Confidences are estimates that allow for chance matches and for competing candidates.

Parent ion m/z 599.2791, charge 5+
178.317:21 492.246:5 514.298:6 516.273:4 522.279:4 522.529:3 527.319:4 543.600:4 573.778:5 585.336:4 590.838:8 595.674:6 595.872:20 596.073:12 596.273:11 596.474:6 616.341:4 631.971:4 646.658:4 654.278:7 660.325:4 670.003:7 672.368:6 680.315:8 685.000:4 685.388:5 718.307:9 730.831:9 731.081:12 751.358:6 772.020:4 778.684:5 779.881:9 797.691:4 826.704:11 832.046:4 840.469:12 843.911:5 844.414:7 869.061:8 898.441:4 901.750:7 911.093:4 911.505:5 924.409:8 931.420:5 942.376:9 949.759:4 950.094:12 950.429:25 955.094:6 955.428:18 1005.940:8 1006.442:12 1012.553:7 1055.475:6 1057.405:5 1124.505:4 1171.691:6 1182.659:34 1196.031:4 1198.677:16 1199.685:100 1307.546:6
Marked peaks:
y24³⁺	955.428
z4	516.273
z6	660.325
z9²⁺	492.246
z10²⁺	573.778
z14²⁺	779.881
z15²⁺	843.911
z20³⁺	772.020
z22³⁺	869.061
z24³⁺	950.094
c5	680.315
c7	942.376
c8	1057.405
c10	1307.546
c10²⁺	654.278
c11²⁺	718.307
c15²⁺	924.409
c16²⁺	1005.940
c17²⁺	1055.475
c19³⁺	778.684
c20²⁺	1196.031
c20³⁺	797.691
c21³⁺	826.704
c23³⁺	901.750
c24³⁺	955.094
precursor-H2O⁵⁺	595.674
precursor-NH3⁵⁺	595.872
precursor-NH3⁵⁺ isotope	596.073
precursor-NH3⁵⁺ 2nd isotope	596.273
precursor-NH3⁵⁺ 3rd isotope	596.474
z15²⁺ isotope	844.414
z24³⁺ isotope	950.429
c16²⁺ isotope	1006.442
Best match: QGWQYM[+15.9949]DDLHQNIGQYVHSGSKPC[+57.0215]K
Est. probability: 0.90
Chemical formula: C129H190N38O41S2 | Calculated mass: 2991.3392 Da | Explained intensity: 46% | Backbone bonds with an ion: 15 of 24 | Precursor neutral mass: 2991.359 Da | Order taken from the database: G2-W3, Q4-Y5, M6-D7, L9-H10, N12-Q15, H18-S19, K22-P23
Probably co-isolated: LGTAAISAPELR [z=2] - y4 514.298, b6 527.319, y5 585.336, y6 672.368, b8 685.388

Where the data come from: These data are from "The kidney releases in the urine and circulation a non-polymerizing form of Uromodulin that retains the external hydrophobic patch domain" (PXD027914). Recorded for this sample: organism: Homo sapiens; method: Orbitrap Fusion Lumos, trypsin digest, EThcD. Cleaved with trypsin. Acquired with EThcD fragmentation.